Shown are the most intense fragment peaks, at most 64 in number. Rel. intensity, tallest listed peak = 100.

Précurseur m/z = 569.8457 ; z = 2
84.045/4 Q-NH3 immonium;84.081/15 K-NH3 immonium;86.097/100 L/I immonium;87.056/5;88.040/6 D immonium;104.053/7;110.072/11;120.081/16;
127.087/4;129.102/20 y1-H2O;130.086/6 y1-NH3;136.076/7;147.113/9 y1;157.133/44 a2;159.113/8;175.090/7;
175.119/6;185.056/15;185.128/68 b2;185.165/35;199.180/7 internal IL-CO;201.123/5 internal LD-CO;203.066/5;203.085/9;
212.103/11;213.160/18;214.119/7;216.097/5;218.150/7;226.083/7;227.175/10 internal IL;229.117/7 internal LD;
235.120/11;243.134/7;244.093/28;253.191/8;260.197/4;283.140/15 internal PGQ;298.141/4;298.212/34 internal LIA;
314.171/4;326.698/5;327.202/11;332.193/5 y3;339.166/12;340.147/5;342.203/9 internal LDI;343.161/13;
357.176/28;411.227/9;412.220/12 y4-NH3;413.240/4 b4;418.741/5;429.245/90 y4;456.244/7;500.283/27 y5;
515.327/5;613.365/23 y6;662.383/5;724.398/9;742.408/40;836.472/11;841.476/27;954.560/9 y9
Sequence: ALDILIAPGQK (prob. 0.55); else ALIDLIAPGQK (prob. 0.45)
Two adjacent residues could be the other way round.
Precursor neutral mass: 1137.677 Da

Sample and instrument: Proteolysis was carried out with trypsin.